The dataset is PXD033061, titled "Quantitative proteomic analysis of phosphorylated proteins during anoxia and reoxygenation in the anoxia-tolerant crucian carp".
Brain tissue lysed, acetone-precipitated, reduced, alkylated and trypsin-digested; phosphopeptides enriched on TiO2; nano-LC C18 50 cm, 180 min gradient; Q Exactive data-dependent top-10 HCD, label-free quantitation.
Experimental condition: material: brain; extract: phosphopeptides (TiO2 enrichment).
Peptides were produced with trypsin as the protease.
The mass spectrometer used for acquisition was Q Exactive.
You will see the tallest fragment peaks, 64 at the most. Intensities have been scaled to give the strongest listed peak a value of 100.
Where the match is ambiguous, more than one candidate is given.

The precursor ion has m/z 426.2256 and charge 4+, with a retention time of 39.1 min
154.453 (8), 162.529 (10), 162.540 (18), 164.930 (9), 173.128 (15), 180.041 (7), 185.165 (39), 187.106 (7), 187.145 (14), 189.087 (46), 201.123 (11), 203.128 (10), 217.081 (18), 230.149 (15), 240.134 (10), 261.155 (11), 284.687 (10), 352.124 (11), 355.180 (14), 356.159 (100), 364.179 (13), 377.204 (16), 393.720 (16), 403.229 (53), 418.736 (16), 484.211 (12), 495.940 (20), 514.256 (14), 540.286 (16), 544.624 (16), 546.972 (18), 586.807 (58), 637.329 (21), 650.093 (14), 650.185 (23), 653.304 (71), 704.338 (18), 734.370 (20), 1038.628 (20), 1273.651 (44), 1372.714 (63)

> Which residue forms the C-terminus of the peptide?
Lysine, written K.

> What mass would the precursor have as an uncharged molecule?
Taking the proton mass 1.00728 off the m/z and then multiplying by 4 gives 1700.873 Da.

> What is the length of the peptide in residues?
Number of residues: 15.

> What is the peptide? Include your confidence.
DTLVTKEEFVHAANK (0.99)

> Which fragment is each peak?
y2 at 261.16; y4 at 403.23; y5 at 540.29; y7^2 at 393.72; y10^2 at 586.81; y11 at 1273.65; y11^2 at 637.33; y12 at 1372.71; y13^3 at 495.94; b2 at 217.08; a2 at 189.09